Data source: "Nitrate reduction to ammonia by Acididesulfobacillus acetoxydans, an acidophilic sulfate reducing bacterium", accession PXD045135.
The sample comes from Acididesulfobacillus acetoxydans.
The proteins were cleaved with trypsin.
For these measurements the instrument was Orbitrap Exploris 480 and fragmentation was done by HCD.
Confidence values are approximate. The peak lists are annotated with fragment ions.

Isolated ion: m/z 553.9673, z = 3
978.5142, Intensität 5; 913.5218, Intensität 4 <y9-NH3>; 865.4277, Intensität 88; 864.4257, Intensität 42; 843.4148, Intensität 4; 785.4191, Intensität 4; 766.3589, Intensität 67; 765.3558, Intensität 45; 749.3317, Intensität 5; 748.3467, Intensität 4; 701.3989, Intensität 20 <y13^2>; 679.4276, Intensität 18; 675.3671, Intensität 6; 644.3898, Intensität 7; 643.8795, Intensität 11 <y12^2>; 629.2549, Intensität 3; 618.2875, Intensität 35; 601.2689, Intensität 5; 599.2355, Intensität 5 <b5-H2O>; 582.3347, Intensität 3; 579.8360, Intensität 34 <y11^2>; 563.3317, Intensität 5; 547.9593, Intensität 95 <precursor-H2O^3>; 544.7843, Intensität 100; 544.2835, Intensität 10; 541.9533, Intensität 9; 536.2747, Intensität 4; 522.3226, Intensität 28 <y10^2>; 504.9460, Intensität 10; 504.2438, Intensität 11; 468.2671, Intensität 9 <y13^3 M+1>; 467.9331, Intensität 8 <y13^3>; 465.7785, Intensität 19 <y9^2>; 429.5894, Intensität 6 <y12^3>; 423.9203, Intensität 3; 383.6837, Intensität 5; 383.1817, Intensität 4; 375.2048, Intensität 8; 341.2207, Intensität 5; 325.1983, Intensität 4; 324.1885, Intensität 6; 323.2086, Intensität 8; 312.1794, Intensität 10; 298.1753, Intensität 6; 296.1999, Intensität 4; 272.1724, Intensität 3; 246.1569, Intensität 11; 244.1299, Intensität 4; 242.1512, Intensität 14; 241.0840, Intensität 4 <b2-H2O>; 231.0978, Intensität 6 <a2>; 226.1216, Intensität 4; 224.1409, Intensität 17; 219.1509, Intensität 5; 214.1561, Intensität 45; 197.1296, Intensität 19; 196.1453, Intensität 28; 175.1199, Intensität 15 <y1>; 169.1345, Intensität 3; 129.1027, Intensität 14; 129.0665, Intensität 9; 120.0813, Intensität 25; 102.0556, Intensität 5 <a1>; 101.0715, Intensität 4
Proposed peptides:
1. EEDKDLGTASGLLRR	90%
PTMs: none | Calculated mass: 1658.8588 Da | Mass error: +12.8 ppm | Explained intensity: 26% | Cleavages seen: 6 of 14 | Protein match: N-acetylmuramoyl-L-alanine amidase (DEACI_0841, A0A8S0W6V9) | Protein positions: 94-108 | Taxon: Acididesulfobacillus acetoxydans | Precursor neutral mass: 1658.880 Da | Residues whose order the peaks leave open: G7-R14
Further peaks fit a co-eluting peptide: QIVFNEEAR (2+, m/z 553.29): b2 242.1512, y2 246.1569, b3 341.2207, y4 504.2438, y5 618.2875, y6 765.3558, y7 864.4257